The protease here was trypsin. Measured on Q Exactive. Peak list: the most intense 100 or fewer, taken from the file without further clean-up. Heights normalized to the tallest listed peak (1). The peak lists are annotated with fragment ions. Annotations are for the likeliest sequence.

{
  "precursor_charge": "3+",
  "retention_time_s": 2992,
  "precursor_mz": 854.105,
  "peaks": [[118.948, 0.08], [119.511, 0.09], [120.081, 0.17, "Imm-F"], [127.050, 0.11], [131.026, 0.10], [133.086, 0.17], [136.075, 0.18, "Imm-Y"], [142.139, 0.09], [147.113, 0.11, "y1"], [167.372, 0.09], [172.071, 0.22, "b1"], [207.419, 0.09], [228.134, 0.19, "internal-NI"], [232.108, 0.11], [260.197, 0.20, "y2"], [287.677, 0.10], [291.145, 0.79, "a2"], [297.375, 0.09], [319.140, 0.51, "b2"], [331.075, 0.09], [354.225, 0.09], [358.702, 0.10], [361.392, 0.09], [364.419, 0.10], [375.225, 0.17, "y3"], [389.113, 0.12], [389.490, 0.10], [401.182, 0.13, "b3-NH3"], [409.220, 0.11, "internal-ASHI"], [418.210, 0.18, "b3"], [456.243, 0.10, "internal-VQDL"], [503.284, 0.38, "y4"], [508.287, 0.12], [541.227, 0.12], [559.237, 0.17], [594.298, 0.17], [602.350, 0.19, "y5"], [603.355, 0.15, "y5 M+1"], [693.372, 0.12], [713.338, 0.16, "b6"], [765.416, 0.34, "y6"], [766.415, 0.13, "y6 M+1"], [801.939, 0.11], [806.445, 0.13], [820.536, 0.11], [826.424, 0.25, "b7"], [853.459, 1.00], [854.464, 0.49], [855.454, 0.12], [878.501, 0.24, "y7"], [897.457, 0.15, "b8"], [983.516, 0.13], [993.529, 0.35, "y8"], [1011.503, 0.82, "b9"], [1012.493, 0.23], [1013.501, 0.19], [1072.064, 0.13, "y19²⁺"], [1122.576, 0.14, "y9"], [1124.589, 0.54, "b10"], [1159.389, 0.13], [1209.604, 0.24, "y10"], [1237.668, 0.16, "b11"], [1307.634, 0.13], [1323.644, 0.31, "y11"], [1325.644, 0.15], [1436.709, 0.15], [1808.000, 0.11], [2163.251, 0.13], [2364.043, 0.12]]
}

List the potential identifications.
(cam)-NFVASHIANILNSEDLYVQDLK
Estimated probability: 85%
Next best: something else (prob. 15%)

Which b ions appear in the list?
b1, b2, b3, b6, b7, b8, b9, b10 and b11.

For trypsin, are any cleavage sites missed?
Missed sites: 0.

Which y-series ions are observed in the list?
y1, y2, y3, y4, y5, y6, y7, y8, y9, y10, y11 and y19.

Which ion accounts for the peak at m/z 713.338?
m/z: 713.338 | Ion: b6 | Description: the first 6 residues (NFVASH), charge 1+